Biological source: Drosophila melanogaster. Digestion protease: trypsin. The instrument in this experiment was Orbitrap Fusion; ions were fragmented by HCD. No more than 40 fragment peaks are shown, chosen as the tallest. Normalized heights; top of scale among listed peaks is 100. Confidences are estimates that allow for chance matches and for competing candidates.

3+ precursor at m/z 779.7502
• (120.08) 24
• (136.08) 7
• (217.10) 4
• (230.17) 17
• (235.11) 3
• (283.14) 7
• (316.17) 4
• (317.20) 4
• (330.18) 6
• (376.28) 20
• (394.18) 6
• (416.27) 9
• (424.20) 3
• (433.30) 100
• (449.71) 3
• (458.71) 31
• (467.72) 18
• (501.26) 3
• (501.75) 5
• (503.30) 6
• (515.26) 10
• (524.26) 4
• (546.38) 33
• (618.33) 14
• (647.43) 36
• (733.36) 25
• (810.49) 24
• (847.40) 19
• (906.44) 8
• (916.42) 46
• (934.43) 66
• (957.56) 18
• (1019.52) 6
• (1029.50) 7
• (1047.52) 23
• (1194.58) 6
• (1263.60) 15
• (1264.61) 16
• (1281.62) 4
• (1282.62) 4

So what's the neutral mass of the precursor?
Take the m/z, subtract 1.00728, multiply what remains by 3, and you get 2336.229 Da.

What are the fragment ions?
y1 376.28
y2 433.30
y3 546.38
y4 647.43
y5 810.49
y6 957.56
b1 317.20
b2 416.27
b3 503.30
b4 618.33
b5 733.36
b6 847.40
b7 934.43
b8 1047.52
b9 1194.58
b10 1281.62
b7-H2O 916.42
b8-H2O 1029.50
b10-H2O 1263.60
a7 906.44
a8 1019.52
int(FS-H2O) 217.10
int(FS) 235.11
Imm-F 120.08
Imm-Y 136.08
intact tag 230.17
b10-H2O M+1 1264.61
b10 M+1 1282.62

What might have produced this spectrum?
(tmt)-SVSDDNSIFSVFYTLGK(tmt)
Assignment confidence: 0.99

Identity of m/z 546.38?
The ion at m/z 546.38 is y3, corresponding to the last 3 residues (LGK), charge 1+.